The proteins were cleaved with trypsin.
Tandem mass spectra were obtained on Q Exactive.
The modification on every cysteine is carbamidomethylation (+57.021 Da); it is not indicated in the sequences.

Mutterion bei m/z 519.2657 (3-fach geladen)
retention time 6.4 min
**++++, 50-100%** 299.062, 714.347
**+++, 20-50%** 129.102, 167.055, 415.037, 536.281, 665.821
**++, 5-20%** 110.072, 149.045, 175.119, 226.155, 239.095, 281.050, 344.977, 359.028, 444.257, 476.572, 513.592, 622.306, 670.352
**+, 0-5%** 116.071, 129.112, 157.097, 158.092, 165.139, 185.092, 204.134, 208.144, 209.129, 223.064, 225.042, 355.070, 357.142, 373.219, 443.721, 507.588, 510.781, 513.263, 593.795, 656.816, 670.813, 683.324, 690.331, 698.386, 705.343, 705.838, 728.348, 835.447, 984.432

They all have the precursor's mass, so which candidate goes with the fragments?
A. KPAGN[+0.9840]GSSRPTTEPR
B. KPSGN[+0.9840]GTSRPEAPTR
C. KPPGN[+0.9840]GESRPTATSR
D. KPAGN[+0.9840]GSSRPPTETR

Best fit: B
Matched fragment ions of the b and y series: 4 for A, 12 for B, 4 for C and 4 for D.

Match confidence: 99%
Labelled peaks: 714.35 y14^2 | 665.82 y13^2 | 536.28 y10^2 | 175.12 y1 | 444.26 y4 | 622.31 y12^2 | 670.35 y6 | 513.59 parent-NH3^3 | 226.16 b2 | 705.84 y14-NH3^2 | 513.26 parent-H2O^3 | 705.34 y14-H2O^2 | 656.82 y13-H2O^2 | 209.13 b2-NH3 | 593.80 y11^2 | 157.10 b3^2 | 185.09 internal PS | 208.14 b2-H2O | 158.09 y1-NH3 | 357.14 internal PSGN[+0.9840] | 373.22 y3 | 443.72 b9^2